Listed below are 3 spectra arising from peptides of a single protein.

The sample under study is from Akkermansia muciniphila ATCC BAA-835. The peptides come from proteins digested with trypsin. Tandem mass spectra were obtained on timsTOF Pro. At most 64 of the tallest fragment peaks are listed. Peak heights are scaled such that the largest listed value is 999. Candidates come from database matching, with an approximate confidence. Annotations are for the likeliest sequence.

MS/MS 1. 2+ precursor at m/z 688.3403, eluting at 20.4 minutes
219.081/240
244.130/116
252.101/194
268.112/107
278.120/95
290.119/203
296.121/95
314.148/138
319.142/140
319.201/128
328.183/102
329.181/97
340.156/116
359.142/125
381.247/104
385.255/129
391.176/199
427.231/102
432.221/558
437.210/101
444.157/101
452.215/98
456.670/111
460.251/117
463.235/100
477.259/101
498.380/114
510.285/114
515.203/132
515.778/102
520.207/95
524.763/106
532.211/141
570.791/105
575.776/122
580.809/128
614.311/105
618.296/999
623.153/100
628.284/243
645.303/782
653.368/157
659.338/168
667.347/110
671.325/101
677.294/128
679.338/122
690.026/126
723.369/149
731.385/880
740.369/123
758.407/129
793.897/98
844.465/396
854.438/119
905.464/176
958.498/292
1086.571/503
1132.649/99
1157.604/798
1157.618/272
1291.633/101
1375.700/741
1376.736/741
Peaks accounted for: 432.22 = y4; 618.30 = y5 +W; 731.39 = y6 +L; 844.47 = y7 +L; 958.50 = y8 +N; 1086.57 = y10 +GA; 1157.60 = y11 +A; 219.08 = b2 +SM; 290.12 = b3 +A; 532.21 = b6 +GAN; 645.30 = b7 +L; 570.79 = y11-NH3(2+); 628.28 = b7-NH3; 740.37 = b8-H2O; 679.34 = precursor-H2O(2+); 314.15 = int AGAN
Plausible peptides:
1) SMAGANLLWDAAR [very high]

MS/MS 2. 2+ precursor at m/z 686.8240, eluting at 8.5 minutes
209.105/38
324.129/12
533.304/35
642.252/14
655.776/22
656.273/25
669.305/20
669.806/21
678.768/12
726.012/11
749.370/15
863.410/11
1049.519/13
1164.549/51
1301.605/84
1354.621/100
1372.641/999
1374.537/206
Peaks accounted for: 533.30 = y5; 749.37 = y7 +TD; 863.41 = y8 +N; 1049.52 = y10 +SV; 1164.55 = y11 +N(deam); 1301.61 = y12 +H; 209.11 = b2 +AH; 324.13 = b3 +N(deam); 1372.64 = precursor
Plausible peptides:
1) AHN(deam)SVNTDTLSGR [very high]

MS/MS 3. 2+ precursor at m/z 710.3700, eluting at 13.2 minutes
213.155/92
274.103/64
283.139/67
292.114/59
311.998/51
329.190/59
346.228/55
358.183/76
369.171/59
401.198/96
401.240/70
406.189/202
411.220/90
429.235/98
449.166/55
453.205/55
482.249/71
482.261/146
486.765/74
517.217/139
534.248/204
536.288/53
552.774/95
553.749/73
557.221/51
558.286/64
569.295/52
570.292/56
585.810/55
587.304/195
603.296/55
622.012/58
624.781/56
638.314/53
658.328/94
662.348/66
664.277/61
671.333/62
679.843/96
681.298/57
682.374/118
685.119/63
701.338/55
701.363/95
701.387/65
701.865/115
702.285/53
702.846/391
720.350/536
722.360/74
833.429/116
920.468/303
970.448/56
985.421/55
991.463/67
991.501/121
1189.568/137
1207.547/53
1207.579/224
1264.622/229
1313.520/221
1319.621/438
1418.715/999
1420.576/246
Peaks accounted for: 406.19 = y4; 534.25 = y5 +Q; 720.35 = y7 +SV; 833.43 = y8 +L; 920.47 = y9 +S; 991.50 = y10 +A; 1207.58 = y12 +DT; 429.24 = b4; 587.30 = b6 +AS; 517.22 = y5-NH3; 1189.57 = y12-H2O; 411.22 = b4-H2O; 482.26 = b5-H2O; 569.30 = b6-H2O; 682.37 = b7-H2O; 401.24 = a4; 701.36 = precursor-H2O(2+); 701.87 = precursor-NH3(2+)
Plausible peptides:
1) VIDTASLSVQGSDK [very high]

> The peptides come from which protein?
Outer membrane autotransporter barrel domain protein (Amuc_0584, B2UPE4).